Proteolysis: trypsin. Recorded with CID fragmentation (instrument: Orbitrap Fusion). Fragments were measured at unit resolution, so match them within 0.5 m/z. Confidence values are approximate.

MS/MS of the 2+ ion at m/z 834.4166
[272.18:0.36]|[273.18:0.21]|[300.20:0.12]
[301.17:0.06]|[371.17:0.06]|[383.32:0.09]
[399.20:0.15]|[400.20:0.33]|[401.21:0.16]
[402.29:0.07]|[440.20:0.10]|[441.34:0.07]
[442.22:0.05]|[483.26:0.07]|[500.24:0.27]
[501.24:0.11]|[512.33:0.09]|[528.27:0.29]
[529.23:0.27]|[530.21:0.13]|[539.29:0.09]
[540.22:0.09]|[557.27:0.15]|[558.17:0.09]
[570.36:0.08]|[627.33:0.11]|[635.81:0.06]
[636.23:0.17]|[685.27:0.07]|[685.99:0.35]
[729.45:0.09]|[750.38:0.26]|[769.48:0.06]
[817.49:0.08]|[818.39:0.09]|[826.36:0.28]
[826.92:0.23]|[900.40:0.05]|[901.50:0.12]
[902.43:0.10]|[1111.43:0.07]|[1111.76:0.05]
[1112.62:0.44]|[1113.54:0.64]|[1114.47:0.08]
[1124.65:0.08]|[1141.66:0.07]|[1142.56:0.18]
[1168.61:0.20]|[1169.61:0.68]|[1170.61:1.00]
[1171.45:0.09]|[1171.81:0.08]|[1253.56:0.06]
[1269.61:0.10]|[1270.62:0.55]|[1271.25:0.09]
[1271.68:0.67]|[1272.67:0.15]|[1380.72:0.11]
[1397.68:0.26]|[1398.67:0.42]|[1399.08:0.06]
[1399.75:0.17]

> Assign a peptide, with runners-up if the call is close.
AVEVTGPNGDTVQGAPR
Confidence: firm
Other candidates: nothing close

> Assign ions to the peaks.
- 272.18: y2 or a3
- 300.20: b3
- 371.17: a4
- 399.20: b4
- 400.20: y4
- 483.26: b5-NH3
- 500.24: b5
- 501.24: b5 isotope
- 528.27: y5
- 539.29: b6-H2O
- 540.22: b6-NH3
- 557.27: b6
- 627.33: y6
- 635.81: y13++
- 636.23: b7-H2O
- 750.38: b8-H2O
- 900.40: y9
- 1111.43: y11
- 1168.61: y12
- 1269.61: y13

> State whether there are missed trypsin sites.
None present.

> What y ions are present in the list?
y4, y5, y6, y9, y11, y12 and y13.